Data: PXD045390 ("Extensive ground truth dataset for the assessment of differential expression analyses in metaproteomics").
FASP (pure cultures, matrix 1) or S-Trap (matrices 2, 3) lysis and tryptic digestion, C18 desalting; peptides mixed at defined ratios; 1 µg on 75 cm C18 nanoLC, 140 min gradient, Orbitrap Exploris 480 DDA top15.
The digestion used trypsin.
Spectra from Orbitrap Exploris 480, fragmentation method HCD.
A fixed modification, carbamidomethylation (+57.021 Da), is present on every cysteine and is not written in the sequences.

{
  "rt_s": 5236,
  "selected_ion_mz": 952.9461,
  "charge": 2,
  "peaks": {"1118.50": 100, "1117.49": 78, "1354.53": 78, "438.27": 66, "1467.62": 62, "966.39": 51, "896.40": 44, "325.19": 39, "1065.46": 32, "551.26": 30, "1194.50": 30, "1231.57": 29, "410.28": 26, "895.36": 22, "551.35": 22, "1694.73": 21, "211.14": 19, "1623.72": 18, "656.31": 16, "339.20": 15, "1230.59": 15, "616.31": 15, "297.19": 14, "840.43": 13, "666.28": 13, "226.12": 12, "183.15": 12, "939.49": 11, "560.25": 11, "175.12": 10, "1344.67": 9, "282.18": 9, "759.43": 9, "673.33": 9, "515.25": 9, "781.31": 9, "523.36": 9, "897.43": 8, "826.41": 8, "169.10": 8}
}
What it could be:
1. IPAGVICEVANDDGTMSR 99%
PTMs: only the fixed ones
Calculated monoisotopic mass: 1903.8768 Da
Precursor mass error: +0.4 ppm
Measured neutral mass: 1903.878 Da
Peaks accounted for:
- 175.12: y1
- 551.26: y5
- 666.28: y6
- 781.31: y7
- 895.36: y8
- 966.39: y9
- 1065.46: y10
- 1194.50: y11
- 1354.53: y12
- 1467.62: y13
- 1623.72: y15
- 1694.73: y16
- 896.40: y17++
- 211.14: b2
- 282.18: b3
- 339.20: b4
- 438.27: b5
- 551.35: b6
- 840.43: b8
- 939.49: b9
- 183.15: a2
- 410.28: a5
- 523.36: a6
- 169.10: int(PA)
- 226.12: int(PAG)
- 325.19: int(PAGV)